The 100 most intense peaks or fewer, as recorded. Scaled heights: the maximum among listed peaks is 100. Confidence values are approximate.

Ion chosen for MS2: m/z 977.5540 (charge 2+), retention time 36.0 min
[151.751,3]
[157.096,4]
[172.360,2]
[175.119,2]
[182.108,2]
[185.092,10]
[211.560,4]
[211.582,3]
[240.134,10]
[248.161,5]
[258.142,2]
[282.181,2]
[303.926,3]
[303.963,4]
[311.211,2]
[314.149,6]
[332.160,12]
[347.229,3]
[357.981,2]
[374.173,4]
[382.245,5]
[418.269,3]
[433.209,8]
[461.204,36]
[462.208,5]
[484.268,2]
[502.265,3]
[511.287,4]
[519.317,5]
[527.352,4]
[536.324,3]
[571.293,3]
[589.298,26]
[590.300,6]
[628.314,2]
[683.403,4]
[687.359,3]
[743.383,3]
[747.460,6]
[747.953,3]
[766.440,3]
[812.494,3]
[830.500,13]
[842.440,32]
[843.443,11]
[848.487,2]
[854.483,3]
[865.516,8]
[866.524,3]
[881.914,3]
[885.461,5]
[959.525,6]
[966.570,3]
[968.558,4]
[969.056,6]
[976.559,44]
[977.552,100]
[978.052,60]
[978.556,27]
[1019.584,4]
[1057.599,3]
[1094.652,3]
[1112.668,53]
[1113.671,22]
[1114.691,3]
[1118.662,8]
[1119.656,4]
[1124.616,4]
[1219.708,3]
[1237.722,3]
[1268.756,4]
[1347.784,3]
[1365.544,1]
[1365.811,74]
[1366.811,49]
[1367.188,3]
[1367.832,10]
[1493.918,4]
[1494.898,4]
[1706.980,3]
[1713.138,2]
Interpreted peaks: 248.161 = y(2) +TK | 347.229 = y(3) +V | 418.269 = y(4) +A | 519.317 = y(5) +T | 830.500 = y(8) +PTI | 1112.668 = y(11) +PGK | 1268.756 = y(13) +GV | 1365.811 = y(14) +P | 683.403 = y(14) 2+ | 1493.918 = y(15) +K | 747.460 = y(15) 2+ | 185.092 = b(2) +SP | 332.160 = b(3) +F | 461.204 = b(4) +E | 589.298 = b(5) +K | 743.383 = b(7) +PG | 842.440 = b(8) +V | 1124.616 = b(11) +PGK | 812.494 = y(8)-H2O | 1094.652 = y(11)-H2O | 1347.784 = y(14)-H2O | 314.149 = b(3)-H2O | 571.293 = b(5)-H2O | 157.096 = a(2) | 433.209 = a(4) | 968.558 = precursor-H2O 2+ | 969.056 = precursor-NH3 2+ | 977.552 = precursor 2+ | 374.173 = int PFE | 382.245 = int KPGV | 502.265 = int PFEK | 536.324 = int PGVPGK | 462.208 = b(4) isotope | 590.300 = b(5) isotope | 843.443 = b(8) isotope | 978.052 = precursor 2+ isotope | 978.556 = precursor 2+ 2nd isotope | 1113.671 = y(11) isotope | 1366.811 = y(14) isotope
Candidate: SPFEKPGVPGKPTITAVTK [very strong, 99%]
Calculated monoisotopic mass: 1953.0935 Da
Error: -0.0 ppm
Bond coverage: 12 of 18
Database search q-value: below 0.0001
Species: Mus musculus
Neutral mass: 1953.093 Da
Order taken from the database: S1-P2, P9-K11, P12-I14, T18-K19

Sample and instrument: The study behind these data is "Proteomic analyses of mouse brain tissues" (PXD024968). Sample species: Mus musculus. The digest was prepared with trypsin. Mass spectrometer: Q Exactive HF. Fragmentation method: HCD.